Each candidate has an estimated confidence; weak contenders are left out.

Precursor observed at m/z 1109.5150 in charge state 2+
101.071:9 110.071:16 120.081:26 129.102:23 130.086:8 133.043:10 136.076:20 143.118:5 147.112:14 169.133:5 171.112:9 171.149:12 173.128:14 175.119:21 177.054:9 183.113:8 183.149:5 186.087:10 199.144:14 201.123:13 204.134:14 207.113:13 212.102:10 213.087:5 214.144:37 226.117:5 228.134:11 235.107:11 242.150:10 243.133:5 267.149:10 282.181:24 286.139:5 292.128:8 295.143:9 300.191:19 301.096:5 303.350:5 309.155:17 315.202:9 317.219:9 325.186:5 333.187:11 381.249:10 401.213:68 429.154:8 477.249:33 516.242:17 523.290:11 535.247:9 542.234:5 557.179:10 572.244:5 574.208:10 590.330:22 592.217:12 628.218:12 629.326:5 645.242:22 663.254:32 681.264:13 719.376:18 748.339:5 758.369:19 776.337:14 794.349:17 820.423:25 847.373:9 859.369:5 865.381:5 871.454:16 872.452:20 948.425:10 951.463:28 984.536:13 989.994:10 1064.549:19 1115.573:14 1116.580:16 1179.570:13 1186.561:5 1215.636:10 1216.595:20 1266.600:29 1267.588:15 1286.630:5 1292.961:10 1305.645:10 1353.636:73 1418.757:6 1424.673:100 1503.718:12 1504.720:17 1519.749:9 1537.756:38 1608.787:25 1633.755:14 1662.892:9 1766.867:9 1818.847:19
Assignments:
y1 +K	147.112
y2 +G	204.134
y3 +I	317.219
y4 +C[+57.0215]	477.249
y5 +L	590.330
y6 +E	719.376
y7 +T	820.423
y8 +M	951.463
y9 +I	1064.549
y10 +D	1179.570
y11 +S	1266.600
y12 +S	1353.636
y13 +A	1424.673
y14 +I	1537.756
y15 +A	1608.787
y17 +GT	1766.867
b2 +SF	235.107
b3 +G	292.128
b7	681.264
b8 +I	794.349
b9 +A	865.381
y1-H2O	129.102
y1-NH3	130.086
y3-NH3	300.191
y14-H2O	1519.749
b6-H2O	592.217
b7-H2O	663.254
b8-H2O	776.337
b9-H2O	847.373
a2	207.113
internal IG-CO	143.118
internal IG	171.112
internal EL	243.133
imm F	120.081
imm C(cam)	133.043
Leading candidate: SFGC[+57.0215]GTAIASSDIMTELC[+57.0215]IGK
Estimated confidence: 0.99
Precursor error: +1.7 ppm
Matched intensity: 47%
Backbone bonds with an ion: 18 of 20
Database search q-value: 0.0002
Precursor neutral mass: 2217.015 Da

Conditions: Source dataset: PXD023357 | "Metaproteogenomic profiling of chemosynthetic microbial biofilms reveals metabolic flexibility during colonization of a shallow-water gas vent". Conditions of this sample: organism: microbial mat metagenome (Epsilon- and Gammaproteobacteria); material: filamentous microbial biofilm; setting: shallow-water marine gas vent, about 3 m depth; extract: total protein, Laemmli buffer and urea, in-gel trypsin digest; method: label-free nanoLC-MS/MS, C18, Q Exactive HF, data-dependent acquisition. Proteins were proteolysed with trypsin.